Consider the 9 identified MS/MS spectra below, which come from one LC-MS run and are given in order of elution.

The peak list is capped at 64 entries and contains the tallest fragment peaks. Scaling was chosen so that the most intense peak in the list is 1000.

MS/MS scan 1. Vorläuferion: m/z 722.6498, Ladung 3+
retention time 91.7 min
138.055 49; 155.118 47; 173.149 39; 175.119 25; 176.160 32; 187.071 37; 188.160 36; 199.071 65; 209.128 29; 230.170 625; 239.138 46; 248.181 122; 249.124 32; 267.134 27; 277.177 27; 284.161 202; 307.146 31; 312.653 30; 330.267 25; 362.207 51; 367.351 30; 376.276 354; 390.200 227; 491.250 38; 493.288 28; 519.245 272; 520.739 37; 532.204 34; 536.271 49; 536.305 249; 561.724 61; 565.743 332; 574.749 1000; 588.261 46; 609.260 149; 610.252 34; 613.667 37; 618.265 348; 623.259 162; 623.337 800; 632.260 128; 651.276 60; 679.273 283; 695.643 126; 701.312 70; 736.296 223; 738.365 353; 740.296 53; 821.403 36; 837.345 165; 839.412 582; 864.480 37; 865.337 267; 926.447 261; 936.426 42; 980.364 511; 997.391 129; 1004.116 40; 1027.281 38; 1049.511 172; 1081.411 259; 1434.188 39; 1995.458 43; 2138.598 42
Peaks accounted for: y1+ at 376.276; y2+ at 536.305; y3+ at 623.337; y4+ at 738.365; y5+ at 839.412; y6+ at 926.447; b1+ at 390.200; b2+ at 519.245; b3+ at 679.273; b4+ at 736.296; b5+ at 865.337; b6+ at 980.364; y5-H2O+ at 821.403; a1+ at 362.207; a2+ at 491.250; a3+ at 651.276; a5+ at 837.345; p-CH4SO+++ at 701.312; internal GE at 187.071; whole tag at 230.170
Peptide: [+229.1629]-C[+57.0215]EC[+57.0215]GEDM[+15.9949]LSTDSC[+57.0215]K[+229.1629] - 0.90

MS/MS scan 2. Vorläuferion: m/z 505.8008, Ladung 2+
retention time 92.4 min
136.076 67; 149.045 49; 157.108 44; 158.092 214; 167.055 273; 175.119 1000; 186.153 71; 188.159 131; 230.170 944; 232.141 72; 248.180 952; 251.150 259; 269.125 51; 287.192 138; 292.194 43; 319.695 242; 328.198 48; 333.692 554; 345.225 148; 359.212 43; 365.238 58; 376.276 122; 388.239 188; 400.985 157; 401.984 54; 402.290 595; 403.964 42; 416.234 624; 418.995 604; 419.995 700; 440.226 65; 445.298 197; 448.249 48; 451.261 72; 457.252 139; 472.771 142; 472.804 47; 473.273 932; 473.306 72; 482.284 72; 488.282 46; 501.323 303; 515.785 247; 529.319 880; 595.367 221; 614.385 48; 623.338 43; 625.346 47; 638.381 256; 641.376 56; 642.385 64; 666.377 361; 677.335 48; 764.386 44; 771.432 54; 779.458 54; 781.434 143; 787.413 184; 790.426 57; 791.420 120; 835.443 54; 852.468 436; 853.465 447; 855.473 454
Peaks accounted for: y1+ at 175.119; y2+ at 232.141; y3+ at 345.225; y4+ at 482.284; y5+ at 595.367; b1+ at 287.192; b2+ at 416.234; b3+ at 529.319; b4+ at 666.377; b4++ at 333.692; b5+ at 779.458; y1-H2O+ at 157.108; y1-NH3+ at 158.092; y3-NH3+ at 328.198; a2+ at 388.239; a3+ at 501.323; a4+ at 638.381; whole tag at 230.170
Peptide: [+229.1629]-GEIHLGR - 0.99

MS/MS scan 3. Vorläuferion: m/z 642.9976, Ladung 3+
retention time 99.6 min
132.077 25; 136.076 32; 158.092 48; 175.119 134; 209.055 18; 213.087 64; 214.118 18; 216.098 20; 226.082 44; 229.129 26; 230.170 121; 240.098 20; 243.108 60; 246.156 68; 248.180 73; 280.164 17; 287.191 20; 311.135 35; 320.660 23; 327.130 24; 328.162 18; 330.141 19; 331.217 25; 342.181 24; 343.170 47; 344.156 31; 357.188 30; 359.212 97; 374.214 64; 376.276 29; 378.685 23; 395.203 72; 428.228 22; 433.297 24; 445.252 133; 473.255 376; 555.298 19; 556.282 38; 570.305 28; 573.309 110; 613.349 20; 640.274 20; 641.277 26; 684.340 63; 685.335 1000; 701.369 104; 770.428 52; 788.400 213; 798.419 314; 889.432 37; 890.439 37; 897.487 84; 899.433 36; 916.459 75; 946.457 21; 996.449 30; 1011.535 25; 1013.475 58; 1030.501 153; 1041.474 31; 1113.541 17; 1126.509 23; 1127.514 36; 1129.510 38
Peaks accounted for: y1+ at 175.119; y2+ at 246.156; y3+ at 374.214; y4+ at 445.252; y5+ at 573.309; y6+ at 701.369; y7+ at 788.400; y8+ at 916.459; y9+ at 1030.501; b1+ at 359.212; b2+ at 473.255; b3+ at 570.305; b4+ at 685.335; b5+ at 798.419; b6+ at 897.487; b7+ at 1011.535; y1-NH3+ at 158.092; y2-NH3+ at 229.129; y3-NH3+ at 357.188; y4-NH3+ at 428.228; y5-NH3+ at 556.282; y6-NH3+ at 684.340; y8-NH3+ at 899.433; y9-NH3+ at 1013.475; a1+ at 331.217; a5+ at 770.428; internal PD at 213.087; internal VN at 214.118; internal QS at 216.098; internal NQ at 243.108; internal NPD at 327.130; internal QQA at 328.162; internal NQS at 330.141; internal QSQ at 344.156; whole tag at 230.170
Peptide: [+229.1629]-ENPDIVNQSQQAQAR - 0.99

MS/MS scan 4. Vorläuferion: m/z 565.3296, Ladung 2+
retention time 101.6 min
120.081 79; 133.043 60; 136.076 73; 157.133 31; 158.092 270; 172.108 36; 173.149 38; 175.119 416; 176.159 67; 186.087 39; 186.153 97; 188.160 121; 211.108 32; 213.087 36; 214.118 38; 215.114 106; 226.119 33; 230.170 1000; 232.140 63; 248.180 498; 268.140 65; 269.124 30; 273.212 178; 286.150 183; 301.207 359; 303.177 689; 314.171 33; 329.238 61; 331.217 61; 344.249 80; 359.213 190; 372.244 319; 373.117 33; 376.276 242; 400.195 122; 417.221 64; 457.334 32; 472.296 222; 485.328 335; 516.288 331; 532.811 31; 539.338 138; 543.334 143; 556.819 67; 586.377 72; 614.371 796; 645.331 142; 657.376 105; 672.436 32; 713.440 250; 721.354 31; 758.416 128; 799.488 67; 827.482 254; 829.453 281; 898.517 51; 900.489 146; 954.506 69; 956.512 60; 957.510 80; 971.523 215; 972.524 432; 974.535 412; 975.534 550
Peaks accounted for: y1+ at 175.119; y2+ at 232.140; y3+ at 303.177; y4+ at 417.221; y5+ at 516.288; y6+ at 645.331; y7+ at 758.416; y8+ at 829.453; b1+ at 301.207; b2+ at 372.244; b3+ at 485.328; b4+ at 614.371; b5+ at 713.440; b6+ at 827.482; b7+ at 898.517; y1-NH3+ at 158.092; y2-NH3+ at 215.114; y3-NH3+ at 286.150; y4-NH3+ at 400.195; a1+ at 273.212; a2+ at 344.249; a3+ at 457.334; a4+ at 586.377; a6+ at 799.488; p-NH3++ at 556.819; internal NA at 186.087; internal VN at 214.118; internal AIE at 314.171; whole tag at 230.170
Peptide: [+229.1629]-AAIEVNAGR - 0.99

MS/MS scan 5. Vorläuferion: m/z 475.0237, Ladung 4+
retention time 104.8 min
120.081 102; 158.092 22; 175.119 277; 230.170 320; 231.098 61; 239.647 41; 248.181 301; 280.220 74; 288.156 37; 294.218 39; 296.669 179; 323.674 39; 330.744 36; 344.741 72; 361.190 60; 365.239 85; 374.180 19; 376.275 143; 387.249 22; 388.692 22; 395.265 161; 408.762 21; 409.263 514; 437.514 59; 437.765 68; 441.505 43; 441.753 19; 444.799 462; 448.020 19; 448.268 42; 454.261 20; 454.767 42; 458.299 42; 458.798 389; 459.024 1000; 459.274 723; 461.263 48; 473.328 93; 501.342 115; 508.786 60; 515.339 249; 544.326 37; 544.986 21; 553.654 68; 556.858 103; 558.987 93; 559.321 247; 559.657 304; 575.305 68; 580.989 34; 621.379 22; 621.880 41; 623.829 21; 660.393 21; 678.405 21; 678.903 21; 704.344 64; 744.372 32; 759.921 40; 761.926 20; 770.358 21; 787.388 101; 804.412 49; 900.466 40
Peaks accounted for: y1+ at 175.119; y3++ at 239.647; y4++ at 296.669; y5++ at 361.190; b1++ at 294.218; b2++ at 344.741; b3++ at 409.263; b4++ at 458.798; b5++ at 515.339; y1-NH3+ at 158.092; y3-NH3+ at 461.263; y4-NH3+ at 575.305; y4-NH3++ at 288.156; y5-NH3+ at 704.344; y6-CH4SO+ at 804.412; p-CH4SO++++ at 459.024; Imm-F at 120.081; whole tag at 230.170; p-CH4SO++++ isotope at 459.274
Peptide: [+229.1629]-K[+229.1629]TEVLM[+15.9949]ENFRR - 0.99

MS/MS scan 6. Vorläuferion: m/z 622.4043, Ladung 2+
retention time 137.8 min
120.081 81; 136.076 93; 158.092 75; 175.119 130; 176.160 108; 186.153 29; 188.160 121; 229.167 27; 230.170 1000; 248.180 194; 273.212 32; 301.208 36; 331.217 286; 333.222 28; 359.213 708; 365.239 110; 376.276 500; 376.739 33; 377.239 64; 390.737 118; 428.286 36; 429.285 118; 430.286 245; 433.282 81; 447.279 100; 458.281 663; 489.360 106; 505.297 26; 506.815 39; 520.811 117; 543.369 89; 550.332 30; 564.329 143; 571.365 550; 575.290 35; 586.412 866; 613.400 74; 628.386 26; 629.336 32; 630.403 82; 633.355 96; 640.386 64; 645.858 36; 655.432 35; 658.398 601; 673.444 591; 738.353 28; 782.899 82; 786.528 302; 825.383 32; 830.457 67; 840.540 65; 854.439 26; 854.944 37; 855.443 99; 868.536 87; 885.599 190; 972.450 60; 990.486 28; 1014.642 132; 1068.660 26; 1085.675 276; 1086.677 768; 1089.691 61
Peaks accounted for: y1+ at 376.276; y2+ at 489.360; y3+ at 586.412; y4+ at 673.444; y5+ at 786.528; y6+ at 885.599; b1+ at 359.213; b2+ at 458.281; b3+ at 571.365; b4+ at 658.398; b6+ at 868.536; y4-H2O+ at 655.432; b4-H2O+ at 640.386; a1+ at 331.217; a2+ at 430.286; a3+ at 543.369; a4+ at 630.403; a6+ at 840.540; p-H2O++ at 613.400; whole tag at 230.170
Peptide: [+229.1629]-EVLSPLK[+229.1629] - 0.99

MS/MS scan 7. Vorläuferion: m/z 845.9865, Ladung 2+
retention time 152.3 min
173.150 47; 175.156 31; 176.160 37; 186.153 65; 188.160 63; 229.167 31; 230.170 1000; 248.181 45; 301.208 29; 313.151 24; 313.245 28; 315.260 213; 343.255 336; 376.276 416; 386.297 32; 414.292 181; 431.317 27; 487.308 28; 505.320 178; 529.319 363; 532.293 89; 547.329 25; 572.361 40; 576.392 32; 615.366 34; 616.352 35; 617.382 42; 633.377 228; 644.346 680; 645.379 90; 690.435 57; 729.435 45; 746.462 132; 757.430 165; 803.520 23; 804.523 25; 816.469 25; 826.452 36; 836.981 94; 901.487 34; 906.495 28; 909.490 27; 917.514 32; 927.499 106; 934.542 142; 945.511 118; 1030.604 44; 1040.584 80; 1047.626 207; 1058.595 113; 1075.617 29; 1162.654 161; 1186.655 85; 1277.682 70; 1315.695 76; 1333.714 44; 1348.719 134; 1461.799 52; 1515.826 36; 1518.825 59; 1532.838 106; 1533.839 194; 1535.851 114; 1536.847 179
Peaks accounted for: y1+ at 376.276; y2+ at 505.320; y3+ at 633.377; y4+ at 746.462; y6+ at 934.542; y7+ at 1047.626; y8+ at 1162.654; y9+ at 1277.682; y10+ at 1348.719; b1+ at 343.255; b2+ at 414.292; b3+ at 529.319; b4+ at 644.346; b5+ at 757.430; b7+ at 945.511; b8+ at 1058.595; b9+ at 1186.655; b10+ at 1315.695; y2-H2O+ at 487.308; y3-H2O+ at 615.366; y3-NH3+ at 616.352; y4-NH3+ at 729.435; y6-NH3+ at 917.514; y7-NH3+ at 1030.604; b6-H2O+ at 826.452; b7-H2O+ at 927.499; b8-H2O+ at 1040.584; a1+ at 315.260; a2+ at 386.297; p-H2O++ at 836.981; whole tag at 230.170
Peptide: [+229.1629]-LADDLSTLQEK[+229.1629] - 0.99

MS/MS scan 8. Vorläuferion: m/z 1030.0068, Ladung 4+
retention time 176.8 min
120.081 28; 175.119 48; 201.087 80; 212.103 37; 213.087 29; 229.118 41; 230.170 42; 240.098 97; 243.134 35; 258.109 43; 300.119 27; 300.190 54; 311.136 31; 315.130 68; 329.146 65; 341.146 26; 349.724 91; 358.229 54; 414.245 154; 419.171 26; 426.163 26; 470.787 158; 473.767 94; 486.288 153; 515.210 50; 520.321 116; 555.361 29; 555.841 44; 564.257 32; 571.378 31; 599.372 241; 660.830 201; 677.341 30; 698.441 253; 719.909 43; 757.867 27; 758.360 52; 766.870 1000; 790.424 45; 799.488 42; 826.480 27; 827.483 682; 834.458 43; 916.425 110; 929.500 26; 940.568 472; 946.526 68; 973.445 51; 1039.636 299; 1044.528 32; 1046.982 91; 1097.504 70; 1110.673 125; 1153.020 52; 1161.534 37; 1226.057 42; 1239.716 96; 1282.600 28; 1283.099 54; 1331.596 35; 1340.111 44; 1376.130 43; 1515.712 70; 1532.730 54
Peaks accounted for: y1+ at 175.119; y4+ at 564.257; y5+ at 677.341; y6+ at 790.424; y7+ at 946.526; y7++ at 473.767; y10++ at 660.830; y12+ at 1532.730; y12++ at 766.870; y15++ at 916.425; y16++ at 973.445; y17++ at 1046.982; y18++ at 1097.504; y19++ at 1161.534; y20++ at 1226.057; y21++ at 1282.600; y22++ at 1340.111; b1+ at 358.229; b2+ at 486.288; b3+ at 599.372; b4+ at 698.441; b5+ at 827.483; b6+ at 940.568; b7+ at 1039.636; b8+ at 1110.673; b9+ at 1239.716; y3-NH3+ at 419.171; y7-NH3+ at 929.500; y8-NH3+ at 1044.528; y12-NH3+ at 1515.712; y12-H2O++ at 757.867; y12-NH3++ at 758.360; y19-NH3++ at 1153.020; y22-NH3++ at 1331.596; a3+ at 571.378; a5+ at 799.488; internal AE at 201.087; internal NP at 212.103; internal DP at 213.087; internal VE at 229.118; internal EQ-H2O at 240.098; internal EL at 243.134; internal EQ at 258.109; internal PSD at 300.119; internal AEQ-H2O at 311.136; internal QAD at 315.130; internal AEQ at 329.146; Imm-F at 120.081; whole tag at 230.170; y21++ isotope at 1283.099
Peptide: [+229.1629]-QQLVELVAEQADLEQTFNPSDPDC[+57.0215]VDRLLQC[+57.0215]TR - 0.99

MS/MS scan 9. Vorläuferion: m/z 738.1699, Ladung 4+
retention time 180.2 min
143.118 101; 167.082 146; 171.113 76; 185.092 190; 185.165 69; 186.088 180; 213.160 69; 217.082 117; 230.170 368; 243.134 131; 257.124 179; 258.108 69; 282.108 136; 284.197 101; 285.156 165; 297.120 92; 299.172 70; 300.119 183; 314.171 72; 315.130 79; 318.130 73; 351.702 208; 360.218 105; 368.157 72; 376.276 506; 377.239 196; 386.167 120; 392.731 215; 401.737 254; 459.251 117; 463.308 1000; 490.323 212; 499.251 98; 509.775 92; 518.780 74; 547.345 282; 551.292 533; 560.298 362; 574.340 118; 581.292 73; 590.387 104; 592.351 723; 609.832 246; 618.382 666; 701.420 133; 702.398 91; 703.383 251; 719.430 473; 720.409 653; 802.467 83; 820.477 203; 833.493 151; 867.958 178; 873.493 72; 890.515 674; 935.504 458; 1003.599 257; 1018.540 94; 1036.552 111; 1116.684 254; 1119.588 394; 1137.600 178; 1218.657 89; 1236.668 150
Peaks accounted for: y1+ at 376.276; y2+ at 463.308; y3+ at 592.351; y4+ at 720.409; y5+ at 833.493; y6+ at 890.515; y7+ at 1003.599; y8+ at 1116.684; b1+ at 377.239; b2+ at 490.323; b3+ at 547.345; b4+ at 618.382; b5+ at 719.430; b6+ at 820.477; b7+ at 935.504; b8+ at 1036.552; b9+ at 1137.600; b10+ at 1236.668; y3-H2O+ at 574.340; y4-H2O+ at 702.398; y4-NH3+ at 703.383; y4-H2O++ at 351.702; y6-NH3+ at 873.493; b5-H2O+ at 701.420; b6-H2O+ at 802.467; b8-H2O+ at 1018.540; b9-H2O+ at 1119.588; b10-H2O+ at 1218.657; a4+ at 590.387; internal LG-CO at 143.118; internal LG at 171.113; internal VL-CO at 185.165; internal AN at 186.088; internal VL at 213.160; internal TD at 217.082; internal LE at 243.134; internal ANA at 257.124; internal QE at 258.108; internal AVL at 284.197; internal NAV at 285.156; internal EAN-H2O at 297.120; internal GIQ at 299.172; internal TTD-H2O at 300.119; internal LEA at 314.171; internal EAN at 315.130; internal TTD at 318.130; internal EANA at 386.167; whole tag at 230.170
Peptide: [+229.1629]-FLGATTDTTVLEANAVLLGIQESK[+229.1629] - 0.99

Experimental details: The biological source of the sample is Homo sapiens. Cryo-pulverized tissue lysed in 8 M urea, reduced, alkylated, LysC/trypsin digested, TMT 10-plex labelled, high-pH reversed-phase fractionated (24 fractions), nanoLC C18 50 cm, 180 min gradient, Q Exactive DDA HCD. Conditions of this sample: material: lung tissue; clinical group: never-smoker lung adenocarcinoma without EGFR or ALK alteration; extract: tryptic peptides, high-pH reversed-phase fraction, global proteome; fraction: 10. Digestion was done with trypsin. Tandem mass spectra were obtained on Q Exactive by means of HCD fragmentation.